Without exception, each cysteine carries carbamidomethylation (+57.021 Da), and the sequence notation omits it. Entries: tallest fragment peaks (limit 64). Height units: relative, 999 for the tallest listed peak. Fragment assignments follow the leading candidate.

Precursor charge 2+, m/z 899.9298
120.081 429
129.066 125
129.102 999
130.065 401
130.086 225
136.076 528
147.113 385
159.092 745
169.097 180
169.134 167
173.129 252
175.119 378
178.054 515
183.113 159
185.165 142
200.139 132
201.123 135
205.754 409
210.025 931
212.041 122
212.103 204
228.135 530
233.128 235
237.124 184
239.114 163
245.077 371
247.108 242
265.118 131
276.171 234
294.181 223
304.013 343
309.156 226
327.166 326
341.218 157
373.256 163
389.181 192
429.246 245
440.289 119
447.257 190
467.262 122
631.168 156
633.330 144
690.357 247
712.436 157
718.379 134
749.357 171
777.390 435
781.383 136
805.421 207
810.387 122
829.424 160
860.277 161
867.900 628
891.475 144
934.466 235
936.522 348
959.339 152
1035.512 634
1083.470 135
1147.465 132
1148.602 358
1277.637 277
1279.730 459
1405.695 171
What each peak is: y1+ +R = 175.12, y3+ +VV = 373.26, y7+ = 805.42, y8+ +E = 934.47, y9+ +T = 1035.51, y10+ +L = 1148.60, y11+ +E = 1277.64, y13+ +GA = 1405.70, b2+ +YT = 265.12, b2-H2O+ = 247.11, a2+ = 237.12, immonium Y = 136.08
ID: YTEGAELTESVMDVVR (very high, 99%)
Modifications: none
Elemental formula: C76H123N19O29S
Error: -0.2 ppm
Matched intensity: 20%
Backbone bonds with an ion: 9 of 15
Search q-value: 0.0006
Protein: Tubulin beta 8B (TUBB8B, A6NNZ2)
Order taken from the database: Y1-T2, G4-A5, S10-D13

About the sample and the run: The sample was taken from Homo sapiens. Experimental condition: material: oocyte (single cell); time: germinal vesicle stage; treatment: none (immature). Proteolytic enzyme: trypsin. Acquired on Q Exactive HF with HCD.